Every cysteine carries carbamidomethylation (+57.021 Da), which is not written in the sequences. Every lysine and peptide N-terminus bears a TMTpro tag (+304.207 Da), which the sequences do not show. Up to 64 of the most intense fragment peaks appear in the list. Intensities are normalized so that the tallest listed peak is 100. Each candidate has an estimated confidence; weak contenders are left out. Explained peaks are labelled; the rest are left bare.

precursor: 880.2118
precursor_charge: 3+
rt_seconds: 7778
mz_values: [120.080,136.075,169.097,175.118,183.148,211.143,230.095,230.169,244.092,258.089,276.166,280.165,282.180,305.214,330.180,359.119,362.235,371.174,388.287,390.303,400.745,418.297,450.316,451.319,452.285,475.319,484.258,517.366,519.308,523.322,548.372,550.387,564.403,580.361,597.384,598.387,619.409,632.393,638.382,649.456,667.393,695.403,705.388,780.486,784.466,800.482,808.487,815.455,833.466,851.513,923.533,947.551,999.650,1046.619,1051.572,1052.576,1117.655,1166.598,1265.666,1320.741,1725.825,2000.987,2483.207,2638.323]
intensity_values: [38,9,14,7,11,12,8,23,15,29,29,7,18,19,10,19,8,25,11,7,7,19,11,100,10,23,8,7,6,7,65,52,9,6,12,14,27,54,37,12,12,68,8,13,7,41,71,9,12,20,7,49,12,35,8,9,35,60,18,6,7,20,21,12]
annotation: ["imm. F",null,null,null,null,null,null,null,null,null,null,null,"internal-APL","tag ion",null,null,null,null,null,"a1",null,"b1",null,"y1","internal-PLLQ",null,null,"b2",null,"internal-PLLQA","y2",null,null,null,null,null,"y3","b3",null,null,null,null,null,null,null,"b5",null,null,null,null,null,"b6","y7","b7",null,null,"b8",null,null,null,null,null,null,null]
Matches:
1. IVDPAFVAPLLQAPALVAPK: 99%
PTMs: only the fixed ones
Chemical formula: C114[13C]14H210N24[15N]4O30
Precursor error: +0.6 ppm
Matched intensity: 40%
Bonds covered: 11 of 19
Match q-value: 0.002
Taxon: Mus musculus
Neutral mass: 2637.614 Da
Residues the ladder does not order: P4-A5, P9-A13, P14-V17
Probably co-isolated: GLYGINEDVFLSVPCILGQNGISDVVK (4+, m/z 879.48): b2 475.319, y2 550.387, b3 638.382, y3 649.456, b4 695.403, b5 808.487, y5 851.513, b7 1051.572, b8 1166.598, b9 1265.666, y10 1320.741

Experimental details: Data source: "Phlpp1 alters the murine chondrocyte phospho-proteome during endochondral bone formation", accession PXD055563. The analysed material came from Mus musculus. Sample details: material: chondrocytes; extract: total protein (unenriched); fraction: 02. Digestion: trypsin. Instrument of acquisition: Orbitrap Fusion Lumos.